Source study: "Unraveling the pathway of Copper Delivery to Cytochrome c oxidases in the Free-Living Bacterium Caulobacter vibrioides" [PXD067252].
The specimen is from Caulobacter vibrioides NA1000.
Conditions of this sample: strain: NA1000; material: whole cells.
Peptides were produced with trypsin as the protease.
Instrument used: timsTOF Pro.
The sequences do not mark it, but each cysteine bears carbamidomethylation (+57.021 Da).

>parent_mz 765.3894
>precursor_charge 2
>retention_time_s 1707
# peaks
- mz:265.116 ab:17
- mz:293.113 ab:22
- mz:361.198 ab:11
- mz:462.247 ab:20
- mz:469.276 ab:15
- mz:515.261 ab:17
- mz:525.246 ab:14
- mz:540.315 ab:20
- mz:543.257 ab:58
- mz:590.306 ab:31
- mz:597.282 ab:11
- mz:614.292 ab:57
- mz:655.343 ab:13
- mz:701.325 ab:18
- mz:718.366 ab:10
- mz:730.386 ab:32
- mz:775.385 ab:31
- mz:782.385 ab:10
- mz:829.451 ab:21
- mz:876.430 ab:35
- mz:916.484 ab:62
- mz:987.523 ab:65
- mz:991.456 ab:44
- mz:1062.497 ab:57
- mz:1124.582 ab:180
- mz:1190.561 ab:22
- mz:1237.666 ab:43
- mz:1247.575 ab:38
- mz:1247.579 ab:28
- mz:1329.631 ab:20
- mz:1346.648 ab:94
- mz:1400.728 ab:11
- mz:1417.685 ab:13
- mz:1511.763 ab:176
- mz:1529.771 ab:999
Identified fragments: 265.12 -> a2, 293.11 -> b2, 515.26 -> a4, 525.25 -> b4-H2O, 543.26 -> b4, 614.29 -> b5, 701.33 -> b6, 730.39 -> y6, 782.39 -> b7-H2O, 829.45 -> y7, 916.48 -> y8, 987.52 -> y9, 1124.58 -> y10, 1237.67 -> y11, 1400.73 -> y12, 1529.77 -> parent
Potential peptides:
1) EYIHASVQNALER: confident
Molecular formula: C66H104N20O22; Calculated monoisotopic mass: 1528.7634 Da; Mass error: +0.6 ppm; Share of listed intensity explained: 70%; Cleavages seen: 7 of 12; Taxon: Caulobacter vibrioides; Neutral mass: 1528.764 Da; Residues whose order the peaks leave open: Q8-R13
Likely co-fragmented peptide: LAVGQADTGQGATWR (2+), giving 361.20 -> y2, 462.25 -> y3, 469.28 -> b5, 540.32 -> b6, 590.31 -> y5, 655.34 -> b7, 718.37 -> y6, 775.39 -> y7, 876.43 -> y8, 991.46 -> y9, 1062.50 -> y10, 1190.56 -> y11, 1247.58 -> y12, 1346.65 -> y13, 1417.69 -> y14